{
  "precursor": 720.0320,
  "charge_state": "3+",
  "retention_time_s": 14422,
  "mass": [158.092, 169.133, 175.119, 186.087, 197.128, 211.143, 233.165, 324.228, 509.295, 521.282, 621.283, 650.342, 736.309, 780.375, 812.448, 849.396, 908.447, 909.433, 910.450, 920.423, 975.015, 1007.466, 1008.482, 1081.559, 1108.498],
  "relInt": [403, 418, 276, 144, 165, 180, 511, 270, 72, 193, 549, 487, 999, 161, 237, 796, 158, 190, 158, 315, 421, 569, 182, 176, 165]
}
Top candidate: NAPLLILDEATSALDTESER - fairly high, 90%
Calculated monoisotopic mass: 2157.0801 Da; Share of listed intensity explained: 57%; From protein: ATP-dependent lipid A-core flippase (msbA, Q88D92); Species: Pseudomonas putida; Order taken from the database: N1-A2, P3-A10, T16-E19
Identified fragments:
mz,ion
175.119,y1
621.283,y5
736.309,y6
849.396,y7
920.423,y8
1007.466,y9
1108.498,y10
186.087,b2
158.092,a2
211.143,PL internal
324.228,PLL internal

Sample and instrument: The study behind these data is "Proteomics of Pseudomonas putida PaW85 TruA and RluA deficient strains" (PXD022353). Sample: Pseudomonas putida KT2440. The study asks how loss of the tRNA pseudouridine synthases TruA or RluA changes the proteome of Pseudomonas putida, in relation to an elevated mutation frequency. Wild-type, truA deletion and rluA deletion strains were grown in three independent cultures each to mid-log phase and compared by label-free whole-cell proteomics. Conditions of this sample: strain: PaW85 (KT2440 isogenic); material: whole cells; genotype: wild type; medium: M9 glucose + casamino acids; time: mid-log phase. The enzyme used for digestion was trypsin. Instrument | LTQ Orbitrap XL.